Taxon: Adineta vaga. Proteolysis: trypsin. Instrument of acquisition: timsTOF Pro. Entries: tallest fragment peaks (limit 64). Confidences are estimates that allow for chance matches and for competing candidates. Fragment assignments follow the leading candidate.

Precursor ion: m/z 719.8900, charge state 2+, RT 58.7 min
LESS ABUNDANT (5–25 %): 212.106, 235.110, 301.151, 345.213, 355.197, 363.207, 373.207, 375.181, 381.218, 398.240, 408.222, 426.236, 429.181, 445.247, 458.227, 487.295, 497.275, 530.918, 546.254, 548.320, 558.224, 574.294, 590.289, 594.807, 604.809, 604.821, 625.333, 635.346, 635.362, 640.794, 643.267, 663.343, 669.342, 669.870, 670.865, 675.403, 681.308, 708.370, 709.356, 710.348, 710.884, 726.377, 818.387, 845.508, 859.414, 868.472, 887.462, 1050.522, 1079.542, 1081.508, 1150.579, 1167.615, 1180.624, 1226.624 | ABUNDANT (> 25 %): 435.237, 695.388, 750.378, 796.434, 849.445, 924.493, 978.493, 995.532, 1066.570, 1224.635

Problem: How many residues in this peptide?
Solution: Number of residues: 13.

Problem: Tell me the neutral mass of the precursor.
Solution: 1437.765 Da, calculated as (m/z − 1.00728) × 2.

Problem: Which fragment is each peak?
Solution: 301.151 internal-AQT, 345.213 a4, 355.197 b4-H2O, 373.207 b4, 426.236 b5-H2O, 435.237 y3, 497.275 b6-H2O, 548.320 y4, 625.333 b7-H2O, 695.388 y5, 710.884 precursor-H2O^2, 726.377 b8-H2O, 796.434 y6, 924.493 y7, 995.532 y8, 1066.570 y9, 1150.579 y10-NH3, 1167.615 y10, 1224.635 y11

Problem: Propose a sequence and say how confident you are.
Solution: TLGTAAQTFLPYR - almost certain, 99%

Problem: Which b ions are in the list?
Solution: b4.

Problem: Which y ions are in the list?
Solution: y3, y4, y5, y6, y7, y8, y9, y10 and y11.

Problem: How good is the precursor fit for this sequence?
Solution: The calculated m/z is 719.8881, so the error is +2.7 ppm.